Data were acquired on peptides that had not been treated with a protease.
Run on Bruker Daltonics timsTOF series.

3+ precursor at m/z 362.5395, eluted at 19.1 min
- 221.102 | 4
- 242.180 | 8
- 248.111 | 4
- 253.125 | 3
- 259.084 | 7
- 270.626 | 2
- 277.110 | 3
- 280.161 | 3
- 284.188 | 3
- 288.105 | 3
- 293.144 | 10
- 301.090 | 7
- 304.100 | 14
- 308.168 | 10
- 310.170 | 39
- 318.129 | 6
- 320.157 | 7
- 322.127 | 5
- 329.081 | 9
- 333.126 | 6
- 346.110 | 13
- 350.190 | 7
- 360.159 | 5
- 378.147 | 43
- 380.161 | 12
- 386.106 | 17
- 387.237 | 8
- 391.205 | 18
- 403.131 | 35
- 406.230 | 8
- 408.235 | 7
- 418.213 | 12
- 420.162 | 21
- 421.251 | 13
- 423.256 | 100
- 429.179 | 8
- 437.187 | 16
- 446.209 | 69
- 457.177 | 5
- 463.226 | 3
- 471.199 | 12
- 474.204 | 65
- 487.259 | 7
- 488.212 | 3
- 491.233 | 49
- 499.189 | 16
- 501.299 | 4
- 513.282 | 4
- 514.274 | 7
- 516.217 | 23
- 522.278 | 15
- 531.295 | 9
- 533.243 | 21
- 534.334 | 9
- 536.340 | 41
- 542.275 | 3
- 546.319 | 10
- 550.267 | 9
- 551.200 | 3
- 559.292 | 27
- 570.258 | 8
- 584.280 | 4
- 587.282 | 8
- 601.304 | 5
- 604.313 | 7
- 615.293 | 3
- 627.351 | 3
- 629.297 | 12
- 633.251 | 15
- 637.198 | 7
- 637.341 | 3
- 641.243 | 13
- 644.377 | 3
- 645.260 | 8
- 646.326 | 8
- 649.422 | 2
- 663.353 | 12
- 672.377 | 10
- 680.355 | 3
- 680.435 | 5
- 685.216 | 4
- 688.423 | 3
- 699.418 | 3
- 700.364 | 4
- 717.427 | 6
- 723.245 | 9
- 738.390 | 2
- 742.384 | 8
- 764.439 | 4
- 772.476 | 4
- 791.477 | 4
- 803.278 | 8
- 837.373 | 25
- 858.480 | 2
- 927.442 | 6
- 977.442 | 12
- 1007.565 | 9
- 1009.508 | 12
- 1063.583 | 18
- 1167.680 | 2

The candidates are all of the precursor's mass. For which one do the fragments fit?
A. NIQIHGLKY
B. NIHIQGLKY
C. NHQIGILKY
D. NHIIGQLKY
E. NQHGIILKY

Best fit: E

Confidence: confident, 99%
Peak annotations: 423.256 y3, 536.340 y4, 310.170 y2, 420.162 b4-NH3, 533.243 b5-NH3, 437.187 b4, 522.278 a5, 421.251 internal-HGII, 380.161 b3, 663.353 b6, 293.144 y2-NH3, 308.168 internal-HGI, 550.267 b5, 406.230 y3-NH3, 646.326 b6-NH3, 649.422 y5